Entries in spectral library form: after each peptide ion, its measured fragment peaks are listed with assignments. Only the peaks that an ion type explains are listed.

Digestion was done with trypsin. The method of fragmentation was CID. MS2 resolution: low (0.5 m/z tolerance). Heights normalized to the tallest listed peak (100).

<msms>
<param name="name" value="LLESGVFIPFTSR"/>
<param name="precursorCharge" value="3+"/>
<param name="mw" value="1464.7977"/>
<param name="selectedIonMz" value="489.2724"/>
<productMz>227.25 304.19 363.22 430.30 434.44 510.35 599.42 600.41 607.38 608.48 746.47 747.44 841.56 859.59 860.51</productMz>
<int>2 70 5 58 2 6 4 2 100 10 49 4 4 24 3</int>
<label>"b2+" "y5++" "y3+" "b8++" "y7++" "y4+" "b6+" "b6+ isotope" "y5+" "y5+ isotope" "b7+" "b7+ isotope" "b8-H2O+" "b8+" "b8+ isotope"</label>
</msms>
Match probability: 99%